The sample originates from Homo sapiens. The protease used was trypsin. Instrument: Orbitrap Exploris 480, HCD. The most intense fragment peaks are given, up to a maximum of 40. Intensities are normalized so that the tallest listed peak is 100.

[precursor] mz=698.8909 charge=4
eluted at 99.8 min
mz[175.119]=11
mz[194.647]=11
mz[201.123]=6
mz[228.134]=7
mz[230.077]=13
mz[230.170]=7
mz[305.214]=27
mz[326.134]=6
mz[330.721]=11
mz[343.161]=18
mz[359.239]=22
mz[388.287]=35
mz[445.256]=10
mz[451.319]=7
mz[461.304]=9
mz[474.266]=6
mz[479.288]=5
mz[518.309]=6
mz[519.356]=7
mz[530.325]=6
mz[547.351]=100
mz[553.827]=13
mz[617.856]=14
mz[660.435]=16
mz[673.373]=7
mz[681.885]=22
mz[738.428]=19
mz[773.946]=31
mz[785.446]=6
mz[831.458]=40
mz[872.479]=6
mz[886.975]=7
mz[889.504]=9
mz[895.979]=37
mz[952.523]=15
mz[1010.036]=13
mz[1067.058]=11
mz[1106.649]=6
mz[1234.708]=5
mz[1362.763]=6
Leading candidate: NK[+304.2071]LNDLEDALQQAK[+304.2071]EDLAR
Estimated confidence: 99%
Runners-up: none in contention
Chemical formula: C107[13C]14H204N30[15N]4O40; Intensity explained: 85%; Cleavages seen: 15 of 18; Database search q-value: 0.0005; Source protein: Keratin, type II cytoskeletal 1 (KRT1, P04264); Position in protein: 442-460; Stretches of unproven order: N1-K2, K14-E15, L17-A18
Annotated peaks:
| m/z | ion |
|---|---|
| 175.119 | y1 |
| 228.134 | int. LN |
| 230.077 | int. ND |
| 305.214 | cleaved tag |
| 330.721 | b3++ |
| 343.161 | int. LND |
| 359.239 | y3 |
| 445.256 | b5++ |
| 474.266 | y4 |
| 518.309 | y6++ |
| 519.356 | a2 |
| 530.325 | b2-NH3 |
| 547.351 | b2 |
| 553.827 | y7++ |
| 617.856 | y8++ |
| 660.435 | b3 |
| 673.373 | y9-NH3++ |
| 681.885 | y9++ |
| 738.428 | y10++ |
| 773.946 | y11++ |
| 831.458 | y12++ |
| 872.479 | b5-NH3 |
| 886.975 | y13-H2O++ |
| 889.504 | b5 |
| 895.979 | y13++ |
| 952.523 | y14++ |
| 1010.036 | y15++ |
| 1067.058 | y16++ |
| 1106.649 | y7 |
| 1234.708 | y8 |
| 1362.763 | y9 |